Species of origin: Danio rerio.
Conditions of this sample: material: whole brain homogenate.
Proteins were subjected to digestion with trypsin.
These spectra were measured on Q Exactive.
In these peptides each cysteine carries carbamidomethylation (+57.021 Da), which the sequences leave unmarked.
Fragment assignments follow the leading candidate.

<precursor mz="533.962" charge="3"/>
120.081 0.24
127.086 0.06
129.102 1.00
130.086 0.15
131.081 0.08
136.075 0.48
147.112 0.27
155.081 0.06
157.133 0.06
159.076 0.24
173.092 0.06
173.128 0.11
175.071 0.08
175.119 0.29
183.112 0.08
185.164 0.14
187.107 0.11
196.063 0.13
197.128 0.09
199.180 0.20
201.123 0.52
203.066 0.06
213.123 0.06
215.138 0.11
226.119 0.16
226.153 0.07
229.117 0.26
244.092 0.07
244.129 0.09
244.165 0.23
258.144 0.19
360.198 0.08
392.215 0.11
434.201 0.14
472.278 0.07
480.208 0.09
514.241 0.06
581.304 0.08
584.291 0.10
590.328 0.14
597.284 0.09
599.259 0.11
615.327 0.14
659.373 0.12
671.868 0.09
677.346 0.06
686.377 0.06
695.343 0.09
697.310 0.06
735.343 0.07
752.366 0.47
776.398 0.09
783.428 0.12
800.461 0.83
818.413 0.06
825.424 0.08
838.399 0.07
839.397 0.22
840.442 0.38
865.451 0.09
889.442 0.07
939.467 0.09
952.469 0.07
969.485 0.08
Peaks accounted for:
y1	175.119
y5	590.328
y7	800.461
y11++	615.327
y12++	671.868
b2	159.076
b3	258.144
y6-NH3	686.377
y7-NH3	783.428
a2	131.081
Top hit: TGVIDADKPISTQVR, 0.90
PTMs: none
Elemental formula: C68H118N20O24
Intensity explained: 21%
Bonds covered: 6 of 14
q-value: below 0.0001
From protein: Cytoplasmic dynein 1 heavy chain 1 (dync1h1, Q2LEK1)
Taxon: Danio rerio
Neutral mass: 1598.864 Da
Apparently also in the isolation window: VEGPDVEVPK/2 at m/z 534.78, with y1 147.112, b2 229.117, y2 244.165, y4 472.278, b6 597.284, y8 840.442, y9 969.485